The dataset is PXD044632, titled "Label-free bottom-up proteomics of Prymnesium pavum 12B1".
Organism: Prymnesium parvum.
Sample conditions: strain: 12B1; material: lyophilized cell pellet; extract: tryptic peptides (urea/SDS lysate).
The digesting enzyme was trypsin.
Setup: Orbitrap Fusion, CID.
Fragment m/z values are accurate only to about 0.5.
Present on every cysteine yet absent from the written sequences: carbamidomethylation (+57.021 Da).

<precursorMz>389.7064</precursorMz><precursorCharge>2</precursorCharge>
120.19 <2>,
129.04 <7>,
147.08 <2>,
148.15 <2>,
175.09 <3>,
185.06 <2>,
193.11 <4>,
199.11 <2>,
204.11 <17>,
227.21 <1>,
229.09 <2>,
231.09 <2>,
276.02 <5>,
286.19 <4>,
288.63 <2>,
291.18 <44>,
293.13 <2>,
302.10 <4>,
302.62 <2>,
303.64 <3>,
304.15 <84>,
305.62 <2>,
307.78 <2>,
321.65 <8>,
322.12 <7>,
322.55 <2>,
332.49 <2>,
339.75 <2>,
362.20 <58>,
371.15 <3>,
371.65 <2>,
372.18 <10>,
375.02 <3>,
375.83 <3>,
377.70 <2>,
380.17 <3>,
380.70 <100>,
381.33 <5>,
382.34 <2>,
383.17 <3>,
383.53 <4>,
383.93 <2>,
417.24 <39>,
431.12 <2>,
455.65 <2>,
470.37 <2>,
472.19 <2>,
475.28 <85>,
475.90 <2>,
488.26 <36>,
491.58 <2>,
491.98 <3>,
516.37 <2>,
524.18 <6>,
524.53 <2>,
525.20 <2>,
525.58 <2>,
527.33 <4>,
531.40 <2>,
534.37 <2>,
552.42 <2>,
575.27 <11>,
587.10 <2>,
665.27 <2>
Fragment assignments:
* 147.08 = y1 +K
* 204.11 = y2 +G
* 291.18 = y3 +S
* 362.20 = y4 +A
* 475.28 = y5 +L
* 304.15 = b2 +[+27.9949]-FQ
* 417.24 = b3 +L
* 488.26 = b4 +A
* 575.27 = b5 +S
* 129.04 = y1-H2O
* 286.19 = b2-H2O
* 380.70 = prec-H2O++
Plausible peptides:
1. [+27.9949]-FQLASGK: 90%
PTMs: formylation on the N-terminus
Molecular formula: C35H55N9O11
Monoisotopic mass: 777.4021 Da
Error: -4.9 ppm
Backbone bonds with an ion: 5 of 6
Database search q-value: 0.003
Protein: Uncharacterized protein (AB1Y20_022173, A0AB34JIK0)
Location: 123-129
Taxon: Prymnesium parvum
Neutral mass: 777.398 Da